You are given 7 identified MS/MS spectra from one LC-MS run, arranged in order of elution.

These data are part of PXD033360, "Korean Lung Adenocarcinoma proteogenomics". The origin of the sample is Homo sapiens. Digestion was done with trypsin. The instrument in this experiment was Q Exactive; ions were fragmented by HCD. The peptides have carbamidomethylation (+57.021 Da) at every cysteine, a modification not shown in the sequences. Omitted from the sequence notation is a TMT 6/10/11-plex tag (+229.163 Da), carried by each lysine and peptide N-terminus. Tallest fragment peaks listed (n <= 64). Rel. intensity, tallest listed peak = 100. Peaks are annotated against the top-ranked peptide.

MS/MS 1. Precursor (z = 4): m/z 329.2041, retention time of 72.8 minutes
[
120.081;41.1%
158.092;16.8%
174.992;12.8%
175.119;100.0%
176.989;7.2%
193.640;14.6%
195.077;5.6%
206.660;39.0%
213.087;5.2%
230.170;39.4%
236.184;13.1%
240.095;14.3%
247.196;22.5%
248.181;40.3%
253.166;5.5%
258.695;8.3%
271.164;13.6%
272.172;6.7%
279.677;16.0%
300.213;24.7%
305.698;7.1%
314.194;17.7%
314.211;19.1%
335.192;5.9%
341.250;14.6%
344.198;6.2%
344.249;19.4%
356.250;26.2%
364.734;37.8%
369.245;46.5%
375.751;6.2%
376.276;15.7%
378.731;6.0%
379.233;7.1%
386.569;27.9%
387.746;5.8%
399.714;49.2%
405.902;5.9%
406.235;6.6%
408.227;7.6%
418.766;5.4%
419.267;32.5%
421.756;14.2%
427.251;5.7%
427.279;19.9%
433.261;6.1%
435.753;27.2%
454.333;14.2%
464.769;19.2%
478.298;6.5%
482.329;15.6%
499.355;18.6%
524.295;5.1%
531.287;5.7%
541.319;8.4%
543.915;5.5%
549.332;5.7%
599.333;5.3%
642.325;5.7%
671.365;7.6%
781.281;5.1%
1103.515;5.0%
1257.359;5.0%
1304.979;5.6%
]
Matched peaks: 175.119 (y1 +R), 279.677 (y4^2 +NLR), 344.198 (y5^2 +E), 408.227 (y6^2 +Q), 464.769 (y7^2 +L), 193.640 (b1^2 +R), 499.355 (b2 +L), 314.211 (b3^2 +Q), 378.731 (b4^2 +E), 435.753 (b5^2 +N), 158.092 (y1-17), 314.194 (y2-17), 427.279 (y3-17), 541.319 (y4-17), 271.164 (y4-17^2), 335.192 (y5-18^2), 399.714 (y6-17^2), 482.329 (b2-17), 305.698 (b3-17^2), 230.170 (whole tag)
Peptide candidates: {"RLQENLRR": "99%"}
Precursor mass error: -1.3 ppm
Explained intensity: 41%

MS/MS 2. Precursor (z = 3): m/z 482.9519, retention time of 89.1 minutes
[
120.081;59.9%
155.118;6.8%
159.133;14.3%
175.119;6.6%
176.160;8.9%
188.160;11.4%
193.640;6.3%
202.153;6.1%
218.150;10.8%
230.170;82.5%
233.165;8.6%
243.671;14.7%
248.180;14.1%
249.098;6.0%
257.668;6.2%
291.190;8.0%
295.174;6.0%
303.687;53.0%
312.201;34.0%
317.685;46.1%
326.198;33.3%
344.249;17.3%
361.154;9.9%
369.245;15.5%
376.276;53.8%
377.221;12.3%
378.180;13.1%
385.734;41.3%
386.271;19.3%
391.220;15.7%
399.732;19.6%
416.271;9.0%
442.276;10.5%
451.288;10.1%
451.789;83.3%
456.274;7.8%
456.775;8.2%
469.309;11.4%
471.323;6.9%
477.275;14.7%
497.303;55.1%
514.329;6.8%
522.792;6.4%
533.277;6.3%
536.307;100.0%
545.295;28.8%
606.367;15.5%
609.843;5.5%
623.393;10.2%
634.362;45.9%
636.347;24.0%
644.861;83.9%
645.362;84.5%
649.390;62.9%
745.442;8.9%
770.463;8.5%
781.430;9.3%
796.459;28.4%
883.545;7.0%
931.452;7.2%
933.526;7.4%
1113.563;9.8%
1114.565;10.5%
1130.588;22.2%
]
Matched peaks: 376.276 (y1 +K), 536.307 (y2 +C), 649.390 (y3 +L), 796.459 (y4 +F), 933.526 (y5 +H), 386.271 (b1 +R), 193.640 (b1^2), 514.329 (b2 +Q), 257.668 (b2^2), 326.198 (b3^2 +H), 399.732 (b4^2 +F), 456.274 (b5^2 +L), 497.303 (b2-17), 634.362 (b3-17), 317.685 (b3-17^2), 781.430 (b4-17), 391.220 (b4-17^2), 623.393 (a3), 477.275 (precursor-17^3), 120.081 (immonium F), 230.170 (whole tag), 456.775 (b5^2 M+1)
Peptide candidates: {"RQHFLCK": "99%"}
Precursor mass error: +0.5 ppm
Explained intensity: 47%

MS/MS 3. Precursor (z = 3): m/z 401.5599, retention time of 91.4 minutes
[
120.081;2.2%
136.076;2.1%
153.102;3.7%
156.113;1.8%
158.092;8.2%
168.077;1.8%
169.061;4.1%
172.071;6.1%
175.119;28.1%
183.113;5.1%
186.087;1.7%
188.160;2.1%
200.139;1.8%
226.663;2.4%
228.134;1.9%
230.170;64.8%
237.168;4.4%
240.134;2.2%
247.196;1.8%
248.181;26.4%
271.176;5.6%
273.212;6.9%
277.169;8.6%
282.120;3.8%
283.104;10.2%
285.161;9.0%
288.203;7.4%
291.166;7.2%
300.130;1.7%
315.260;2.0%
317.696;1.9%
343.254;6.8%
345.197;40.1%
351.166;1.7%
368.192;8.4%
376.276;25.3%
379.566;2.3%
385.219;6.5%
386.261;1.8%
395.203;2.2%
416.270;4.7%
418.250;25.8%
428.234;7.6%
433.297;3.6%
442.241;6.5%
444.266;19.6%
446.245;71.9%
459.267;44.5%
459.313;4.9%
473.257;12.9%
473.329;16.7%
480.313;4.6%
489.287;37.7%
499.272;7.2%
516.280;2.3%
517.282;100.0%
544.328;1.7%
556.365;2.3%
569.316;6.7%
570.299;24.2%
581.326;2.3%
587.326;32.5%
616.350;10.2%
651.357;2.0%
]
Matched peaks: 175.119 (y1 +R), 288.203 (y2 +I), 459.267 (y4 +GN), 587.326 (y5 +Q), 345.197 (b1 +D), 446.245 (b2 +T), 517.282 (b3 +A), 616.350 (b4 +V), 158.092 (y1-17), 271.176 (y2-17), 385.219 (y3-17), 442.241 (y4-17), 570.299 (y5-17), 428.234 (b2-18), 499.272 (b3-18), 418.250 (a2), 489.287 (a3), 172.071 (internal GN), 186.087 (internal QG), 200.139 (internal VQ-28), 228.134 (internal VQ), 300.130 (internal QGN), 230.170 (whole tag)
Peptide candidates: {"DTAVQGNIR": "99%"}
Precursor mass error: -3.3 ppm
Explained intensity: 69%

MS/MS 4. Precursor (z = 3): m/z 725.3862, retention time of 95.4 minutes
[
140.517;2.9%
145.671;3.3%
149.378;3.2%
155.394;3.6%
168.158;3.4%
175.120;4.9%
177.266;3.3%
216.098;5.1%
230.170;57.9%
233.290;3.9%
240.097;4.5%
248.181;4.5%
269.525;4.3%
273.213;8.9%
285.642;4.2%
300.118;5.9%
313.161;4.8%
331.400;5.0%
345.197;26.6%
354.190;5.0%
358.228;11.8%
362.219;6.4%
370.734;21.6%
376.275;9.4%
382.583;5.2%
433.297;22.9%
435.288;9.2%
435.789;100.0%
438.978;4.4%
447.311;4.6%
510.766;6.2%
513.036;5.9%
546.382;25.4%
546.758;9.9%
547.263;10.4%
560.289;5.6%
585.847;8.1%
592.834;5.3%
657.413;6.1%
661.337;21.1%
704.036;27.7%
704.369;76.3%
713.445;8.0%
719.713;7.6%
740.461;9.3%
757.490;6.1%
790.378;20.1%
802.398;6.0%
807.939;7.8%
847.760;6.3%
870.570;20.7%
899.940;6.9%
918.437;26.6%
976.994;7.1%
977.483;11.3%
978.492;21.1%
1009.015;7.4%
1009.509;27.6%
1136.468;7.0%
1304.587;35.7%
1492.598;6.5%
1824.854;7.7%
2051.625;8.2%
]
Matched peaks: 376.275 (y1 +K), 757.490 (y4 +PQR), 870.570 (y5 +L), 435.789 (y5^2), 807.939 (y12^2), 345.197 (b1 +D), 560.289 (b3 +QS), 661.337 (b4 +T), 790.378 (b5 +E), 918.437 (b6 +Q), 1304.587 (b10), 899.940 (b14^2), 740.461 (y4-17), 370.734 (y4-17^2), 719.713 (precursor-17^3), 300.118 (internal PSD), 230.170 (whole tag)
Peptide candidates: {"DQSTEQSPSDLPQRK": "99%"}
Precursor mass error: -0.6 ppm
Explained intensity: 47%

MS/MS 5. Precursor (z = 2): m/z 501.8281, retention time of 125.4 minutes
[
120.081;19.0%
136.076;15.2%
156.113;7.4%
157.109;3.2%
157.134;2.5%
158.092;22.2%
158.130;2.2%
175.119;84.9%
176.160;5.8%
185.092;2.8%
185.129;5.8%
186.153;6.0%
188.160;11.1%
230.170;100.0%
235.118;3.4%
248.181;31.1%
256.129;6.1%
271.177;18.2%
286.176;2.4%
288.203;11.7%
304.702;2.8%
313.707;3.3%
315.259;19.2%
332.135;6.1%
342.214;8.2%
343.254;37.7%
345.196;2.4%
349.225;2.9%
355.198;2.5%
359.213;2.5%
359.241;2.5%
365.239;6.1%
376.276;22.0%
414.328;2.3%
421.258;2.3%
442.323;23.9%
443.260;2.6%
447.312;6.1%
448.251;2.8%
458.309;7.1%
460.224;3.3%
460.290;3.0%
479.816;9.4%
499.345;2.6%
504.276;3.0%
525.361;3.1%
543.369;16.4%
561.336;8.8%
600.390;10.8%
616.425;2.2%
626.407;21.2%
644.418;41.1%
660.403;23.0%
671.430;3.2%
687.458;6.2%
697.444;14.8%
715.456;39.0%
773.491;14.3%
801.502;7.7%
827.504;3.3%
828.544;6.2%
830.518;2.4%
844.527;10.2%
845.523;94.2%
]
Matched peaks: 175.119 (y1 +R), 288.203 (y2 +L), 359.241 (y3 +A), 460.290 (y4 +T), 561.336 (y5 +T), 660.403 (y6 +V), 343.254 (b1 +L), 442.323 (b2 +V), 543.369 (b3 +T), 644.418 (b4 +T), 715.456 (b5 +A), 828.544 (b6 +L), 157.109 (y1-18), 158.092 (y1-17), 271.177 (y2-17), 342.214 (y3-17), 443.260 (y4-17), 525.361 (b3-18), 626.407 (b4-18), 697.444 (b5-18), 315.259 (a1), 414.328 (a2), 616.425 (a4), 687.458 (a5), 157.134 (internal AL-28), 185.129 (internal AL), 286.176 (internal TAL), 230.170 (whole tag)
Peptide candidates: {"LVTTALR": "99%"}
Precursor mass error: -2.0 ppm
Explained intensity: 61%

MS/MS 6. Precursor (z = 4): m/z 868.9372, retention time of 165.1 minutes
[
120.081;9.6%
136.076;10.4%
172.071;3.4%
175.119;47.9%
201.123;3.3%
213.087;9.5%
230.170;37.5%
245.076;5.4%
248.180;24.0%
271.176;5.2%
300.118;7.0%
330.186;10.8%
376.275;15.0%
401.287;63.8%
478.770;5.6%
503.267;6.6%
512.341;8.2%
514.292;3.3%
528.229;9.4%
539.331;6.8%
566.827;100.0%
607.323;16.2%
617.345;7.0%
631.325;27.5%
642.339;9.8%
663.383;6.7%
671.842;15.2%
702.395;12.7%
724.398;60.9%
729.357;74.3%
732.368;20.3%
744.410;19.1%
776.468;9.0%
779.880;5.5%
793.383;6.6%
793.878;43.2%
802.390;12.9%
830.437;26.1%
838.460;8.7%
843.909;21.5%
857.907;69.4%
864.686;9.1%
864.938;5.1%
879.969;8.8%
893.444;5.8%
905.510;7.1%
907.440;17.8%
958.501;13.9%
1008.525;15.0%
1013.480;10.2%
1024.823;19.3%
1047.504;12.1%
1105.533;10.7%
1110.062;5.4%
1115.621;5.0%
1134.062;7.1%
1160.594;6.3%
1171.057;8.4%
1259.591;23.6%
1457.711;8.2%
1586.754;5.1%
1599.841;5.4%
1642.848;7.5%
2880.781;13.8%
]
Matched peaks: 175.119 (y1 +R), 401.287 (y3 +LI), 663.383 (y5 +FD), 776.468 (y6 +I), 905.510 (y7 +E), 566.827 (y9^2 +AR), 724.398 (y12^2 +SID), 830.437 (y14^2 +PD), 879.969 (y15^2 +V), 1008.525 (y17^2 +EQ), 503.267 (b3 +SGE), 330.186 (b4^2 +R), 478.770 (b7^2 +PVT), 514.292 (b8^2 +A), 607.323 (b10^2 +GE), 671.842 (b11^2 +E), 1457.711 (b12 +D), 729.357 (b12^2), 1586.754 (b13 +E), 793.878 (b13^2), 857.907 (b14^2 +Q), 907.440 (b15^2 +V), 1013.480 (b17^2 +PD), 1171.057 (b20^2 +SID), 1024.823 (b26^3), 271.176 (y2-17), 1115.621 (y9-17), 1642.848 (y14-17), 642.339 (b4-17), 838.460 (b6-17), 864.686 (precursor-17^4), 201.123 (internal VT), 213.087 (internal PD), 245.076 (internal ED), 300.118 (internal PDS), 528.229 (internal PDSID), 120.081 (immonium F), 230.170 (whole tag), 864.938 (precursor-17^4 M+1)
Peptide candidates: {"SGERPVTAGEEDEQVPDSIDAREIFDLIR": "99%"}
Precursor mass error: -3.6 ppm
Explained intensity: 72%

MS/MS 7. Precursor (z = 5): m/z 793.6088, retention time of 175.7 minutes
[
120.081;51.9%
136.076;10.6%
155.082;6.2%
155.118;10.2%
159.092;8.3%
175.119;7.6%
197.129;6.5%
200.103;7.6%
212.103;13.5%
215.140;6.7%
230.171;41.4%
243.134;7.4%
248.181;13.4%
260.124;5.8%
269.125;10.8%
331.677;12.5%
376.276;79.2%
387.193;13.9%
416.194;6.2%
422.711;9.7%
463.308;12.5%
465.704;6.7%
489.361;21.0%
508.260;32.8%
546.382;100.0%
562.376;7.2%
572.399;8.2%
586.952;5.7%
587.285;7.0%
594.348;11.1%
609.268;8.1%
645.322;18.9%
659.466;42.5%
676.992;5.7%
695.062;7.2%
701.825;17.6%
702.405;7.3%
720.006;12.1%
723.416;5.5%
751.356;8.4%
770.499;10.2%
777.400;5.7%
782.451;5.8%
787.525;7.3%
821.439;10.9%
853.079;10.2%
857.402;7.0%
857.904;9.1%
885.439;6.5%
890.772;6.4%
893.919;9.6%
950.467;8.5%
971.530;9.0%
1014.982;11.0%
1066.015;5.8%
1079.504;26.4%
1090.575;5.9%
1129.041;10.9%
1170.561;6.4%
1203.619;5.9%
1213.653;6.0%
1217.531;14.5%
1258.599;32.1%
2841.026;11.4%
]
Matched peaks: 376.276 (y1 +K), 489.361 (y2 +L), 546.382 (y3 +G), 659.466 (y4 +L), 787.525 (y5 +Q), 508.260 (b2 +YD), 645.322 (b3 +H), 387.193 (b4^2 +Q), 422.711 (b5^2 +A), 1217.531 (b8 +EED), 609.268 (b8^2), 893.919 (b12^2), 950.467 (b13^2 +I), 1014.982 (b14^2 +E), 676.992 (b14^3), 1079.504 (b15^2 +E), 720.006 (b15^3), 1129.041 (b16^2 +V), 770.499 (y5-17), 1170.561 (b17-18^2), 155.082 (internal GP), 200.103 (internal QA), 212.103 (internal PN), 215.140 (internal IE-28), 243.134 (internal IE), 269.125 (internal GPN), 416.194 (internal GPNF), 120.081 (immonium F), 136.076 (immonium Y), 159.092 (immonium W), 230.171 (whole tag)
Peptide candidates: {"YDHQAEEDLRNWIEEVTGM[Oxidation]SIGPNFQLGLK": "90%"}
Precursor mass error: +5.0 ppm
Explained intensity: 67%